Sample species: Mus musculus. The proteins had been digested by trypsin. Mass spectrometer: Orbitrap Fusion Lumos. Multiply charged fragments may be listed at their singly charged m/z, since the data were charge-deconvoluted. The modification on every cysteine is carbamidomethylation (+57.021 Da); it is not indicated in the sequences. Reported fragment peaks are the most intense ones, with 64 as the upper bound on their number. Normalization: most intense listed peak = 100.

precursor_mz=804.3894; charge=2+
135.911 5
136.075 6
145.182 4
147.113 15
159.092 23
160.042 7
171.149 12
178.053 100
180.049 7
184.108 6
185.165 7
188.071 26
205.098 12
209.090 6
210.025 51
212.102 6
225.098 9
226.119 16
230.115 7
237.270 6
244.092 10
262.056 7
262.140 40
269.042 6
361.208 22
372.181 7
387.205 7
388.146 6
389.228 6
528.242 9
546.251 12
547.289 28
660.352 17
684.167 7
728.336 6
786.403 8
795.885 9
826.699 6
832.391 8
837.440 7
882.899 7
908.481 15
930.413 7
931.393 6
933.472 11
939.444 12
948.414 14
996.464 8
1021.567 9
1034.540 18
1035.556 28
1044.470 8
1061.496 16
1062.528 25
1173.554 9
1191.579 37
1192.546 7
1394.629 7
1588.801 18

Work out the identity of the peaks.
* 147.11 = y1
* 262.14 = y2
* 361.21 = y3
* 547.29 = y4
* 1062.53 = y8
* 1191.58 = y9
* 546.25 = b5
* 948.41 = b8
* 1061.50 = b9
* 1173.55 = y9-H2O
* 528.24 = b5-H2O
* 931.39 = b8-NH3
* 1044.47 = b9-NH3
* 795.89 = precursor-NH3^2
* 387.21 = int(CLL)
* 159.09 = imm W

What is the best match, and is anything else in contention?
SSNKEECLLWVDK (very strong, 99%)

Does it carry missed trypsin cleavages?
Number missed: 1, directly after K4.